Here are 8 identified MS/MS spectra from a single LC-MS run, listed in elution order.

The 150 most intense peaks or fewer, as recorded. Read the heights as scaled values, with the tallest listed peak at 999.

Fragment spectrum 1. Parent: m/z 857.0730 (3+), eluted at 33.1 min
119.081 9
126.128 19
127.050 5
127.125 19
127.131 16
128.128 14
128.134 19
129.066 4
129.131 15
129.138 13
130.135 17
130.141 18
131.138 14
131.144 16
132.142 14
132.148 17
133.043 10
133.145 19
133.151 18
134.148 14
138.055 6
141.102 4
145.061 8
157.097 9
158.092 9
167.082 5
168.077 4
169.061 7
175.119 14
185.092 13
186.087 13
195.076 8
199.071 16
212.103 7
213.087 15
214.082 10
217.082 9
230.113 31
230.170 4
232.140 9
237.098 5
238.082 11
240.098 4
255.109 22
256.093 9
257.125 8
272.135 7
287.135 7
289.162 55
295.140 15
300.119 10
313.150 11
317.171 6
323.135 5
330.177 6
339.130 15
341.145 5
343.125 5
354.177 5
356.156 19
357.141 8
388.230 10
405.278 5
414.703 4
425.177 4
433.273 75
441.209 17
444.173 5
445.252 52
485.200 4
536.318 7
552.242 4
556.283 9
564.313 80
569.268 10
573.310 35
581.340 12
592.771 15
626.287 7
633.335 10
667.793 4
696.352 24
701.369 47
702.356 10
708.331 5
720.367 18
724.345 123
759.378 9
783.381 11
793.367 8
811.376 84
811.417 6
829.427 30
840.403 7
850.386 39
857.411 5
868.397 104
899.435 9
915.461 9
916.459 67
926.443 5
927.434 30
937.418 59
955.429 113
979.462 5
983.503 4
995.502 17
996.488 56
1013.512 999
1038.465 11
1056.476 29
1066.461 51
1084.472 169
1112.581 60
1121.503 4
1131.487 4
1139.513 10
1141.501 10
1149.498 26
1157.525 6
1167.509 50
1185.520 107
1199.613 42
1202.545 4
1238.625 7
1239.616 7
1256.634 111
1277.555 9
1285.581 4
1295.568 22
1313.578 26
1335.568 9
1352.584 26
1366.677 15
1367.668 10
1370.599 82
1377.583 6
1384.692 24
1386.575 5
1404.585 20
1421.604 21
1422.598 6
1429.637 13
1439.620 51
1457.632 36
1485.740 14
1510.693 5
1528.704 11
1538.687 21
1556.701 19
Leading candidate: [TMTpro]-QMC[Carbamidomethyl]SGSETQGSVPSQQQGVGGR
Posterior probability: 0.99
Calculated mass: 2568.1981 Da
Protein's organism: Rattus norvegicus
Residues the ladder does not order: none
Fragment ions: reporter ion = 126.128; internal SG-H2O = 127.050; reporter ion = 127.125; reporter ion = 127.131; reporter ion = 128.128; reporter ion = 128.134; reporter ion = 129.131; reporter ion = 129.138; reporter ion = 130.135; reporter ion = 130.141; reporter ion = 131.138; reporter ion = 131.144; reporter ion = 132.142; reporter ion = 132.148; Imm-C(cam) = 133.043; reporter ion = 133.145; reporter ion = 133.151; reporter ion = 134.148; internal SG = 145.061; internal GV = 157.097; y1-NH3 = 158.092; internal PS-H2O = 167.082; y1 = 175.119; internal PS = 185.092; internal QG = 186.087; internal SE-H2O = 199.071; internal TQ-H2O = 212.103; internal SE = 217.082; internal TQ = 230.113; y2 = 232.140; internal QQ = 257.125; y3-NH3 = 272.135; internal TQG = 287.135; y3 = 289.162; internal PSQ-H2O = 295.140; internal PSQ = 313.150; y4 = 388.230; a1 = 405.278; b1 = 433.273; internal PSQQ = 441.209; y5 = 445.252; a2 = 536.318; y6-NH3 = 556.283; b2 = 564.313; internal PSQQQ = 569.268; y6 = 573.310; internal PSQQQG = 626.287; a3 = 696.352; y7 = 701.369; b3 = 724.345; a4 = 783.381; b4-H2O = 793.367; b4 = 811.376; y8 = 829.427; a5 = 840.403; b5-H2O = 850.386; b5 = 868.397; y9-NH3 = 899.435; y9 = 916.459; a6 = 927.434; b6-H2O = 937.418; b6 = 955.429; y10-H2O = 995.502; y10-NH3 = 996.488; y10 = 1013.512; a7 = 1056.476; b7-H2O = 1066.461; b7 = 1084.472; y11 = 1112.581; a8 = 1157.525; b8-H2O = 1167.509; b8 = 1185.520; y12 = 1199.613; y13-H2O = 1238.625; y13-NH3 = 1239.616; y13 = 1256.634; a9 = 1285.581; b9-H2O = 1295.568; b9 = 1313.578; b10-H2O = 1352.584; y14-H2O = 1366.677; b10 = 1370.599; y14 = 1384.692; a11 = 1429.637; b11-H2O = 1439.620; b11 = 1457.632; y15 = 1485.740; a12 = 1528.704; b12-H2O = 1538.687; b12 = 1556.701

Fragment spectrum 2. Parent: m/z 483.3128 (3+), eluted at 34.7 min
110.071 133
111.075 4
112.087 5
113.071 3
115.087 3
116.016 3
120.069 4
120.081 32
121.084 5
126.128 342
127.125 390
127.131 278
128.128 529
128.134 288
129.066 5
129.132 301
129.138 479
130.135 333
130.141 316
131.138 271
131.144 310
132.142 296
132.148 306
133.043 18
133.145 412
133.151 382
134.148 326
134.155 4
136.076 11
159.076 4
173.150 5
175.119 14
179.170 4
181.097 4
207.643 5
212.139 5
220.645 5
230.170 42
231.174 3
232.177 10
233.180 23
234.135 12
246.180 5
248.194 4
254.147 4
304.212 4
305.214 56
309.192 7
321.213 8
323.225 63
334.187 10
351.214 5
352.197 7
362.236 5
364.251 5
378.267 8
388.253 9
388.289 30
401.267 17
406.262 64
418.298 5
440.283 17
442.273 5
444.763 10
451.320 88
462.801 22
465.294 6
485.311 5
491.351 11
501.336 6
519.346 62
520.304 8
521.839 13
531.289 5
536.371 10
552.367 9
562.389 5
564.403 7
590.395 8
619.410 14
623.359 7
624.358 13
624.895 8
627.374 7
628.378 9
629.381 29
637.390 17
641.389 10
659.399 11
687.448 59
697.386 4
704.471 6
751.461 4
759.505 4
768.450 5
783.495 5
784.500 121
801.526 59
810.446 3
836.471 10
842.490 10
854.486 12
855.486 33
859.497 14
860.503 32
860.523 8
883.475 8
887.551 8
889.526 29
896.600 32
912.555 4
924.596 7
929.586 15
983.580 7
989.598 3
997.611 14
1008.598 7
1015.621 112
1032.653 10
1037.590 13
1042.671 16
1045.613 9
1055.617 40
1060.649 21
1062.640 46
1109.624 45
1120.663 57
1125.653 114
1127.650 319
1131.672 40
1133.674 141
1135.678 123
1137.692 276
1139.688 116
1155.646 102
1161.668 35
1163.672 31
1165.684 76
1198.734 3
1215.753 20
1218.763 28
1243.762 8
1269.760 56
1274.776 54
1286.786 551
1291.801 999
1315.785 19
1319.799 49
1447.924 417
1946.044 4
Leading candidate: [TMTpro]-TIQPPRK[TMTpro]
Posterior probability: 0.90
Calculated mass: 1446.9168 Da
Residues the ladder does not order: none
Fragment ions: Imm-R-NH3 = 112.087; reporter ion = 126.128; reporter ion = 127.125; reporter ion = 127.131; reporter ion = 128.128; reporter ion = 128.134; reporter ion = 129.132; reporter ion = 129.138; reporter ion = 130.135; reporter ion = 130.141; reporter ion = 131.138; reporter ion = 131.144; reporter ion = 132.142; reporter ion = 132.148; reporter ion = 133.145; reporter ion = 133.151; reporter ion = 134.148; reporter ion = 134.155; y2^2+ = 304.212; whole tag = 305.214; a1 = 378.267; y4^2+ = 401.267; b1 = 406.262; y1 = 451.320; y5^2+ = 465.294; a2 = 491.351; b2-H2O = 501.336; b2 = 519.346; y6^2+ = 521.839; y2-NH3 = 590.395; a3 = 619.410; y3-NH3 = 687.448; y3 = 704.471; y4-NH3 = 784.500; y4 = 801.526; y5-NH3 = 912.555; y5 = 929.586; b6 = 997.611; y6 = 1042.671; precursor = 1447.924

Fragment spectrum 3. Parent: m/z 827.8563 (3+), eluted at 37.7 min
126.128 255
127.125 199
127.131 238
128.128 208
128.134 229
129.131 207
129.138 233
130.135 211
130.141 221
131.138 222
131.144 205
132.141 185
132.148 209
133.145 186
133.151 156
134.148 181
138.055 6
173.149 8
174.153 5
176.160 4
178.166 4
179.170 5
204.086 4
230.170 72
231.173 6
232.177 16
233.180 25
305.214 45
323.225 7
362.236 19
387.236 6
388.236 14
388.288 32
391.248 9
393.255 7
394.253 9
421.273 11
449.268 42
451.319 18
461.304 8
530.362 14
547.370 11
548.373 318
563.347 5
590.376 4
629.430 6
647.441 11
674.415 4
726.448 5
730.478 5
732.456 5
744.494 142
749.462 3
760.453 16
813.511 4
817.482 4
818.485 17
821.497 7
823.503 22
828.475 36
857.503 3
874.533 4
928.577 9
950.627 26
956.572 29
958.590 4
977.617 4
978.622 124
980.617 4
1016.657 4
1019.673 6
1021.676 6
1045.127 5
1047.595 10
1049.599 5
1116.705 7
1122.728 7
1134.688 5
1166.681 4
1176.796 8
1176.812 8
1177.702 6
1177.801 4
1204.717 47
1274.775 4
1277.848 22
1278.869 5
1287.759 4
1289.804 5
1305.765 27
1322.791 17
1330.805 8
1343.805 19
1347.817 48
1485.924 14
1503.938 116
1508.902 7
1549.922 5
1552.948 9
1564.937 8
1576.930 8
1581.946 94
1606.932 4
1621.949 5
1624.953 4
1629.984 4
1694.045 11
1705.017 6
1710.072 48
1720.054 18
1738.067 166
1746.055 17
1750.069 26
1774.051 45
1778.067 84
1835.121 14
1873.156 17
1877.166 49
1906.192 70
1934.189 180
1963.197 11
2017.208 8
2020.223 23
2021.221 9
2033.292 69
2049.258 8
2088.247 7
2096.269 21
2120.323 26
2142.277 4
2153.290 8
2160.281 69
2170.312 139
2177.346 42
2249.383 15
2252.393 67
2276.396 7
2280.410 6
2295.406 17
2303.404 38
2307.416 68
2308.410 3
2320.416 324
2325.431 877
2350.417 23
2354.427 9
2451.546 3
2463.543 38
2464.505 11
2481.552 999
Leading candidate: [TMTpro]-GSPK[TMTpro]PETK[TMTpro]PVPK[TMTpro]
Posterior probability: 0.99
Calculated mass: 2480.5473 Da
Protein's organism: Rattus norvegicus
Residues the ladder does not order: P3-K4, P5-E6
Fragment ions: reporter ion = 126.128; reporter ion = 127.125; reporter ion = 127.131; reporter ion = 128.128; reporter ion = 128.134; reporter ion = 129.131; reporter ion = 129.138; reporter ion = 130.135; reporter ion = 130.141; reporter ion = 131.138; reporter ion = 131.144; reporter ion = 132.141; reporter ion = 132.148; reporter ion = 133.145; reporter ion = 133.151; reporter ion = 134.148; whole tag = 305.214; b1 = 362.236; a2 = 421.273; b2 = 449.268; y1 = 451.319; y2-H2O = 530.362; y2 = 548.373; y3-H2O = 629.430; y3 = 647.441; internal TK[TMTpro]PV = 730.478; y4 = 744.494; internal K[TMTpro]PET = 760.453; internal PK[TMTpro]PET = 857.503; a4 = 950.627; internal PETK[TMTpro]PV = 956.572; b10-H2O^2+ = 958.590; b4 = 978.622; y5 = 1176.796; y5 isotope = 1177.801; b6 = 1204.717; y6 = 1277.848; b7-H2O = 1287.759; internal PK[TMTpro]PETK[TMTpro] = 1289.804; b7 = 1305.765; y8-H2O = 1485.924; y8 = 1503.938; a8 = 1710.072; b8-H2O = 1720.054; b8 = 1738.067; b9 = 1835.121; a10 = 1906.192; b10 = 1934.189; y10 = 2033.292; y11 = 2120.323; precursor = 2481.552

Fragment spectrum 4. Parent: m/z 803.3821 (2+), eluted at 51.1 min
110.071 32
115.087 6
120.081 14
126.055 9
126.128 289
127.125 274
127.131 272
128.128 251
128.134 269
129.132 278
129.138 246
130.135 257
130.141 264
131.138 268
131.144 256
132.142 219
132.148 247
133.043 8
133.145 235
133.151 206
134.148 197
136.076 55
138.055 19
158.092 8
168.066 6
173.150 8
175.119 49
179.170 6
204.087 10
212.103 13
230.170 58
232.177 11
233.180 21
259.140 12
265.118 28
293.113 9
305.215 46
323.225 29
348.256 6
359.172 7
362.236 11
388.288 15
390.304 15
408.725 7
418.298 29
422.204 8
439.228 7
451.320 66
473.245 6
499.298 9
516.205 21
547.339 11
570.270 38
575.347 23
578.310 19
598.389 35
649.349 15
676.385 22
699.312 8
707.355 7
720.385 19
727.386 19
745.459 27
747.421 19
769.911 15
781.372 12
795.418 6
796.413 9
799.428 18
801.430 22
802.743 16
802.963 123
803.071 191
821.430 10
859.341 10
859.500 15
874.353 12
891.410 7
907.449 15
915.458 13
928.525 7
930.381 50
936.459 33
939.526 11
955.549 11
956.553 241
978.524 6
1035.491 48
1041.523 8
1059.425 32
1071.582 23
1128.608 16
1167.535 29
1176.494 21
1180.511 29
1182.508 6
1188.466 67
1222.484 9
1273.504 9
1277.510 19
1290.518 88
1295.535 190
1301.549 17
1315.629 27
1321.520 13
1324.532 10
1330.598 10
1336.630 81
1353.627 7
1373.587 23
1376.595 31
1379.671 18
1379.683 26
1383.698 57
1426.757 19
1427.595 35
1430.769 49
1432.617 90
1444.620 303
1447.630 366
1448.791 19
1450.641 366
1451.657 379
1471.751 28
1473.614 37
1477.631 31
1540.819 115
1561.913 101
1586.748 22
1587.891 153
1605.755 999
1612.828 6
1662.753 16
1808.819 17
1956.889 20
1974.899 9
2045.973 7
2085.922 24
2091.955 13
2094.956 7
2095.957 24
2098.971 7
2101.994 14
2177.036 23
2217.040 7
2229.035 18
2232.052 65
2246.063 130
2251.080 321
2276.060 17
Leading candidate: [TMTpro]-IEEAC[Carbamidomethyl]EMYTR
Posterior probability: 0.90
Calculated mass: 1604.7499 Da
Protein's organism: Rattus norvegicus
Residues the ladder does not order: none
Fragment ions: reporter ion = 126.128; reporter ion = 127.125; reporter ion = 127.131; reporter ion = 128.128; reporter ion = 128.134; reporter ion = 129.132; reporter ion = 129.138; reporter ion = 130.135; reporter ion = 130.141; reporter ion = 131.138; reporter ion = 131.144; reporter ion = 132.142; reporter ion = 132.148; Imm-C(cam) = 133.043; reporter ion = 133.145; reporter ion = 133.151; reporter ion = 134.148; Imm-Y = 136.076; y1-NH3 = 158.092; y1 = 175.119; y2-NH3 = 259.140; whole tag = 305.215; a1 = 390.304; b1 = 418.298; y3-NH3 = 422.204; y3 = 439.228; b2 = 547.339; y4 = 570.270; b3 = 676.385; y5 = 699.312; b4 = 747.421; y6 = 859.341; b5 = 907.449; y7 = 930.381; y8 = 1059.425; b7 = 1167.535; y9 = 1188.466; b8 = 1330.598; precursor = 1605.755

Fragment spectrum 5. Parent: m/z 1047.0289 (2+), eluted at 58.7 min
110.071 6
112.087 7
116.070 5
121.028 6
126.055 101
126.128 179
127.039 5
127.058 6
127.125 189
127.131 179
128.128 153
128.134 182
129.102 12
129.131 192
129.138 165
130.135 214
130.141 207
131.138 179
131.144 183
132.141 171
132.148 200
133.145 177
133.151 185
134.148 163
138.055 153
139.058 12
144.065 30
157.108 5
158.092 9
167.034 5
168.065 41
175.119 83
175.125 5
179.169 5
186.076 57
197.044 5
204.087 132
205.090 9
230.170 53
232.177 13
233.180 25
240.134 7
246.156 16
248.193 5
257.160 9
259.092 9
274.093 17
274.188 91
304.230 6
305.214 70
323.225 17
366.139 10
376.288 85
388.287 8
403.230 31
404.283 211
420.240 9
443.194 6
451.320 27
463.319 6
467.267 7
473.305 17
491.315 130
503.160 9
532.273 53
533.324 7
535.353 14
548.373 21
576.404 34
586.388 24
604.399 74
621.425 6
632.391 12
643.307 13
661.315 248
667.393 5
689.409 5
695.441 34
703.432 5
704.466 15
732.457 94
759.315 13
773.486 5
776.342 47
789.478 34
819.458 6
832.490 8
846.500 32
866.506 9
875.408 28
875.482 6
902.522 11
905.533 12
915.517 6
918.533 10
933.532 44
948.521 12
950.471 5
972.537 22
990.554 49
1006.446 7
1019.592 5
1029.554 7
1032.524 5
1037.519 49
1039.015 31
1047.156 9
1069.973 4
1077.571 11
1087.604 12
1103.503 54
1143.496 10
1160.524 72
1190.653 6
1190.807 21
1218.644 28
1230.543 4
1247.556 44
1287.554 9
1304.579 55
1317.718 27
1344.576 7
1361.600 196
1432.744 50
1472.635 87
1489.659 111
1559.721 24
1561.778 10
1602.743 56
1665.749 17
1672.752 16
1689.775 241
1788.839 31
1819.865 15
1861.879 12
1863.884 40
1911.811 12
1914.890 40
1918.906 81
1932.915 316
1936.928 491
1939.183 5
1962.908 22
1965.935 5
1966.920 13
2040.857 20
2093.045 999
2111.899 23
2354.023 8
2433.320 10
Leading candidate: [TMTpro]-VSIQGGSGPMVDEEEVR
Posterior probability: 0.99
Calculated mass: 2092.0431 Da
Residues the ladder does not order: none
Fragment ions: Imm-R-NH3 = 112.087; reporter ion = 126.128; reporter ion = 127.125; reporter ion = 127.131; reporter ion = 128.128; reporter ion = 128.134; reporter ion = 129.131; reporter ion = 129.138; reporter ion = 130.135; reporter ion = 130.141; reporter ion = 131.138; reporter ion = 131.144; reporter ion = 132.141; reporter ion = 132.148; reporter ion = 133.145; reporter ion = 133.151; reporter ion = 134.148; y1-H2O = 157.108; y1-NH3 = 158.092; y1 = 175.119; y2-NH3 = 257.160; internal EE = 259.092; y2 = 274.188; whole tag = 305.214; a1 = 376.288; y3 = 403.230; b1 = 404.283; internal PMVD = 443.194; a2 = 463.319; b2-H2O = 473.305; b2 = 491.315; internal DEEE = 503.160; y4 = 532.273; a3 = 576.404; b3-H2O = 586.388; b3 = 604.399; y5-H2O = 643.307; y5 = 661.315; a4 = 704.466; b4 = 732.457; y6-NH3 = 759.315; y6 = 776.342; b5 = 789.478; b6 = 846.500; y7 = 875.408; a7 = 905.533; b7-H2O = 915.517; b7 = 933.532; b8-H2O = 972.537; b8 = 990.554; y8 = 1006.446; b9 = 1087.604; y9 = 1103.503; y10-NH3 = 1143.496; y10 = 1160.524; a10 = 1190.653; b10 = 1218.644; y11 = 1247.556; y12-NH3 = 1287.554; y12 = 1304.579; b11 = 1317.718; y13-NH3 = 1344.576; y13 = 1361.600; b12 = 1432.744; y14-NH3 = 1472.635; y14 = 1489.659; b13 = 1561.778; y15 = 1602.743; y16-NH3 = 1672.752; y16 = 1689.775; b15 = 1819.865; precursor = 2093.045

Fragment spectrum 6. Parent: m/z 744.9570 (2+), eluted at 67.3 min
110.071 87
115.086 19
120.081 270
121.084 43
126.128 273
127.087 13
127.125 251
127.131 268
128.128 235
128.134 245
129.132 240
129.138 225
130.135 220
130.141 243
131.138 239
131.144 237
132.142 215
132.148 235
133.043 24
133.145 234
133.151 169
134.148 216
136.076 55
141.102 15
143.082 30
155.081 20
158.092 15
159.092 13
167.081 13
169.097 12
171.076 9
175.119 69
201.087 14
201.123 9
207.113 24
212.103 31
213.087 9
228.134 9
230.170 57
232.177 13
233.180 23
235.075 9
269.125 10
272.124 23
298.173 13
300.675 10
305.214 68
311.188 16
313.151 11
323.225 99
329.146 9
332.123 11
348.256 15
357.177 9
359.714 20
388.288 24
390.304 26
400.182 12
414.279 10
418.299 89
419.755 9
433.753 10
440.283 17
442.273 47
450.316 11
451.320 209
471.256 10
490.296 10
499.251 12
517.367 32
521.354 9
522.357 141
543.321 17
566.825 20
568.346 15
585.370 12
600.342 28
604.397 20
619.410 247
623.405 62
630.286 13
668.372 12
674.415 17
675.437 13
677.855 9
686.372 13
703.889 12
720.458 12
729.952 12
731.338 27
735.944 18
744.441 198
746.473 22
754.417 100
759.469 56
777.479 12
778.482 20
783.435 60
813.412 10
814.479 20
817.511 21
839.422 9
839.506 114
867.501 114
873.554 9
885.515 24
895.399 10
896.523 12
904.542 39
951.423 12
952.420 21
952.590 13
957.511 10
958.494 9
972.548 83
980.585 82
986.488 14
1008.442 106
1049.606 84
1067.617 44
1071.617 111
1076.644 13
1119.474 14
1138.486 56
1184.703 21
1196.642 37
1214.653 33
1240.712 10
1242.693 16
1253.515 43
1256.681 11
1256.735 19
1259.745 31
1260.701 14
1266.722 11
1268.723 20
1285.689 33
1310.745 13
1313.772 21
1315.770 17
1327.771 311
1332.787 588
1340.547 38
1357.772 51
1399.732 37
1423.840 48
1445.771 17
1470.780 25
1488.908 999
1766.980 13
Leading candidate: [TMTpro]-LVSAAASPSLIR
Posterior probability: 0.90
Calculated mass: 1487.8996 Da
Protein's organism: Rattus norvegicus
Residues the ladder does not order: P8-I11
Fragment ions: reporter ion = 126.128; reporter ion = 127.125; reporter ion = 127.131; reporter ion = 128.128; reporter ion = 128.134; reporter ion = 129.132; reporter ion = 129.138; reporter ion = 130.135; reporter ion = 130.141; reporter ion = 131.138; reporter ion = 131.144; reporter ion = 132.142; reporter ion = 132.148; reporter ion = 133.145; reporter ion = 133.151; reporter ion = 134.148; y1-NH3 = 158.092; y1 = 175.119; whole tag = 305.214; a1 = 390.304; b1 = 418.299; b2 = 517.367; y5-NH3 = 568.346; y5 = 585.370; b3 = 604.397; b4 = 675.437; y8 = 814.479; b6 = 817.511; y9-H2O = 867.501; y9 = 885.515; b7 = 904.542; y10 = 972.548; y11 = 1071.617; precursor = 1488.908

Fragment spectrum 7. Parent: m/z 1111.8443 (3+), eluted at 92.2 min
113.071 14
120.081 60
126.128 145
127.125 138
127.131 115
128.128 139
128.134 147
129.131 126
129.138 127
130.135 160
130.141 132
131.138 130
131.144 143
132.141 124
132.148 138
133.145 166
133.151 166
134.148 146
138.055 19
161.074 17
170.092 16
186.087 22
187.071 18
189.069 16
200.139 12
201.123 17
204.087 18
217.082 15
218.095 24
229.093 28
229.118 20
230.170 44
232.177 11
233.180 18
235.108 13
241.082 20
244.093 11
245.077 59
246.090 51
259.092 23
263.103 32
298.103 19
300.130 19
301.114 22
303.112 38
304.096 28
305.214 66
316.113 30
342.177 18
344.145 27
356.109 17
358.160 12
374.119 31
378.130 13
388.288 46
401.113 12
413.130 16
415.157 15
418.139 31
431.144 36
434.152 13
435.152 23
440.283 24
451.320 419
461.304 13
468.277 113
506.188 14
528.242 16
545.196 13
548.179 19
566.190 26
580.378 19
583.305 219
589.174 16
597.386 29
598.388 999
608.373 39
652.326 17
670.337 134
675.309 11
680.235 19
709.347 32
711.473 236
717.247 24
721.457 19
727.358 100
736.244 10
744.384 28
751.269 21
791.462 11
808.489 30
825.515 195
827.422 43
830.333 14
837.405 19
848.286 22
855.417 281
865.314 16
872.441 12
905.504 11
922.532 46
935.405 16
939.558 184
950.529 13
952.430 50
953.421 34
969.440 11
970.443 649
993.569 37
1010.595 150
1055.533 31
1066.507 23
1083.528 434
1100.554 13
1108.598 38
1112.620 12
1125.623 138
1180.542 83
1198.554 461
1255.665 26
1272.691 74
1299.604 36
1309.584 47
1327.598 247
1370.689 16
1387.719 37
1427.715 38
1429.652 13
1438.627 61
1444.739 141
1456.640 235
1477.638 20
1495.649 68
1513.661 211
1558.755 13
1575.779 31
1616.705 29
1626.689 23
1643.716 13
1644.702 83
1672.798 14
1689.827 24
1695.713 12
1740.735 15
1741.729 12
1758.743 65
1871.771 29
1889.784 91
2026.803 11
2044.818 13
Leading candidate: [TMTpro]-YDSGQDLDEEGMNMGDFDANNIFK[TMTpro]
Posterior probability: 0.99
Calculated mass: 3332.5099 Da
Protein's organism: Rattus norvegicus
Residues the ladder does not order: none
Fragment ions: Imm-F = 120.081; reporter ion = 126.128; reporter ion = 127.125; reporter ion = 127.131; reporter ion = 128.128; reporter ion = 128.134; reporter ion = 129.131; reporter ion = 129.138; reporter ion = 130.135; reporter ion = 130.141; reporter ion = 131.138; reporter ion = 131.144; reporter ion = 132.141; reporter ion = 132.148; reporter ion = 133.145; reporter ion = 133.151; reporter ion = 134.148; internal GM-CO = 161.074; internal GQ = 186.087; internal EG = 187.071; internal GM = 189.069; internal DL-CO = 201.123; internal DE-CO = 217.082; internal MN-CO = 218.095; internal NN = 229.093; internal DL = 229.118; internal DF-CO = 235.108; internal EE-H2O = 241.082; internal QD = 244.093; internal DE = 245.077; internal MN = 246.090; internal EE = 259.092; internal DF = 263.103; internal EEG-H2O = 298.103; internal ANN = 300.130; internal GQD = 301.114; internal GMN = 303.112; internal MGD = 304.096; whole tag = 305.214; internal EEG = 316.113; internal NNI = 342.177; internal DLD = 344.145; internal DEE-H2O = 356.109; internal LDE = 358.160; internal DEE = 374.119; internal DFD = 378.130; internal DANN = 415.157; internal NMGD = 418.139; internal DEEG = 431.144; internal GMNM = 434.152; internal GDFD = 435.152; a1 = 440.283; y1 = 451.320; b1 = 468.277; y2-H2O = 580.378; b2 = 583.305; y2 = 598.388; b3-H2O = 652.326; b3 = 670.337; b4-H2O = 709.347; y3 = 711.473; b4 = 727.358; y4-NH3 = 808.489; y4 = 825.515; a5 = 827.422; b5-H2O = 837.405; b5 = 855.417; y5-NH3 = 922.532; y5 = 939.558; b6-H2O = 952.430; b6-NH3 = 953.421; b6 = 970.443; y6-NH3 = 993.569; y6 = 1010.595; a7 = 1055.533; b7-NH3 = 1066.507; b7 = 1083.528; y7-NH3 = 1108.598; y7 = 1125.623; b8-H2O = 1180.542; b8 = 1198.554; y8-NH3 = 1255.665; y8 = 1272.691; a9 = 1299.604; b9-H2O = 1309.584; b9 = 1327.598; y9-NH3 = 1370.689; y9 = 1387.719; y10-NH3 = 1427.715; b10-H2O = 1438.627; y10 = 1444.739; b10 = 1456.640; b11-H2O = 1495.649; b11 = 1513.661; y11-NH3 = 1558.755; y11 = 1575.779; a12 = 1616.705; b12-H2O = 1626.689; b12 = 1644.702; y12-NH3 = 1672.798; y12 = 1689.827; b13-H2O = 1740.735; b13-H2O isotope = 1741.729; b13 = 1758.743; b14-H2O = 1871.771; b14 = 1889.784; b16-NH3 = 2044.818

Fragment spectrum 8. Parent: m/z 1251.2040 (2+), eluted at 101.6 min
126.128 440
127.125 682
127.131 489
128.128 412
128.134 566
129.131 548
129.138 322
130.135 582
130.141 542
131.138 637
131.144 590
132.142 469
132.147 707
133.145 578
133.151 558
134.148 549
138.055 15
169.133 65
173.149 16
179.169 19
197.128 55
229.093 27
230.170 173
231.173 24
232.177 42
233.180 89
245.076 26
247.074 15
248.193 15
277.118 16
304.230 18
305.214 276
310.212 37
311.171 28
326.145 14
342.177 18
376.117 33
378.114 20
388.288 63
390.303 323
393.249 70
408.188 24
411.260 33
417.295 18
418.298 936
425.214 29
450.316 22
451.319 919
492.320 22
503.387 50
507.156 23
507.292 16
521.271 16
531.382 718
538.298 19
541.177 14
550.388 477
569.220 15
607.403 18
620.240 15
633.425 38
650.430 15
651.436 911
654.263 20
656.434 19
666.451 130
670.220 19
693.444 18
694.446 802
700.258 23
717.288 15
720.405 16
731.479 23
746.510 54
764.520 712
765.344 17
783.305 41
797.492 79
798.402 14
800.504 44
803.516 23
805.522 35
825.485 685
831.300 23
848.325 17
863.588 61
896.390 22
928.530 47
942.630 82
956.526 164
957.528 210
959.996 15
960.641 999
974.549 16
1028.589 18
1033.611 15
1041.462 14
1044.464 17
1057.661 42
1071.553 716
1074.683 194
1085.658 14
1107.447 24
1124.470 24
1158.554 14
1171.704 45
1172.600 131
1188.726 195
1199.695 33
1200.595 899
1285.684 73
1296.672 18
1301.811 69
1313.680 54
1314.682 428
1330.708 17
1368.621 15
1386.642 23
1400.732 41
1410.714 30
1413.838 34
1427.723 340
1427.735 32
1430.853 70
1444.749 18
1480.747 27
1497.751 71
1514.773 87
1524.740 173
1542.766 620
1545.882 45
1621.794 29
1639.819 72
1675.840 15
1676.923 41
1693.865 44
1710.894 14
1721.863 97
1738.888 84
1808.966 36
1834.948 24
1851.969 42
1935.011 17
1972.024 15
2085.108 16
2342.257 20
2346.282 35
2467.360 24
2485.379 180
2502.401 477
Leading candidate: [TMTpro]-ILYMMDEINNPVLTVK[TMTpro]
Posterior probability: 0.99
Calculated mass: 2500.3930 Da
Residues the ladder does not order: none
Fragment ions: reporter ion = 126.128; reporter ion = 127.125; reporter ion = 127.131; reporter ion = 128.128; reporter ion = 128.134; reporter ion = 129.131; reporter ion = 129.138; reporter ion = 130.135; reporter ion = 130.141; reporter ion = 131.138; reporter ion = 131.144; reporter ion = 132.142; reporter ion = 132.147; reporter ion = 133.145; reporter ion = 133.151; reporter ion = 134.148; internal PV-CO = 169.133; internal PV = 197.128; internal NN = 229.093; internal DE = 245.076; internal MD = 247.074; whole tag = 305.214; internal PVL = 310.212; internal NPV = 311.171; internal NNP = 326.145; internal INN = 342.177; internal MDE = 376.117; internal MMD = 378.114; a1 = 390.303; internal PVLT = 411.260; b1 = 418.298; internal NNPV = 425.214; y1 = 451.319; a2 = 503.387; internal MMDE = 507.156; b2 = 531.382; internal YMMD = 541.177; y2 = 550.388; y3-H2O = 633.425; y3 = 651.436; a3 = 666.451; b3 = 694.446; y4-H2O = 746.510; y4 = 764.520; a4 = 797.492; b4 = 825.485; y5 = 863.588; a5 = 928.530; y6-H2O = 942.630; b5 = 956.526; y6 = 960.641; y7-NH3 = 1057.661; b6 = 1071.553; y7 = 1074.683; y8-NH3 = 1171.704; a7 = 1172.600; y8 = 1188.726; b7 = 1200.595; a8 = 1285.684; y9 = 1301.811; b8 = 1313.680; y10-NH3 = 1413.838; b9 = 1427.723; y10 = 1430.853; b10-NH3 = 1524.740; y11 = 1545.882; b11-NH3 = 1621.794; y12 = 1676.923

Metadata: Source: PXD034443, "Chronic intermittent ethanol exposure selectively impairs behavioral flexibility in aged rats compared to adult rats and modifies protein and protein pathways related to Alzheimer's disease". Sampled organism(s): Rattus norvegicus. Proteins were digested with trypsin. Note that the instrument was Q Exactive HF.